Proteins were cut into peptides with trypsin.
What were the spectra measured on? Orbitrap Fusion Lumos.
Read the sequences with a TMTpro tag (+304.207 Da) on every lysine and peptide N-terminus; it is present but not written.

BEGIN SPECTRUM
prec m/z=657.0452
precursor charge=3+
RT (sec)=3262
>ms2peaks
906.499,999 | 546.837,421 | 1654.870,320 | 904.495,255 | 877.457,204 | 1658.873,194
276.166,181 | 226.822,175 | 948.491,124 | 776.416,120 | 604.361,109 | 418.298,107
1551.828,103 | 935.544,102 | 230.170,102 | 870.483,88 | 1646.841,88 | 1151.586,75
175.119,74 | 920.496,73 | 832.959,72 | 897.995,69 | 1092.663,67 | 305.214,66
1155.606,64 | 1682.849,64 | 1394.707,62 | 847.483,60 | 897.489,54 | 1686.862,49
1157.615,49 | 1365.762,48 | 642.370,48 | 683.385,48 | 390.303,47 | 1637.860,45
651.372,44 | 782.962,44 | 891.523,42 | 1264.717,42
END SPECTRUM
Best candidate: LGETGDAIAKQ(deam)TR (99%)
Modifications: deamidation on Q11; Elemental formula: C72[13C]14H147N19[15N]4O28; Precursor error: +0.0 ppm; Cleavages seen: 8 of 12; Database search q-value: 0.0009; Stretches of unproven order: G2-E3, G5-D6, I8-K10
Ions assigned:
- y7^2, 546.837
- b6, 877.457
- y2, 276.166
- b7, 948.491
- y12^2, 776.416
- b3, 604.361
- b1, 418.298
- y12, 1551.828
- y1, 175.119
- a7, 920.496
- y7, 1092.663
- tag ion, 305.214
- b11^2, 847.483
- y10, 1365.762
- y10^2, 683.385
- a1, 390.303
- precursor-NH3^3, 651.372
- b10^2, 782.962
- y5-NH3, 891.523
- y9, 1264.717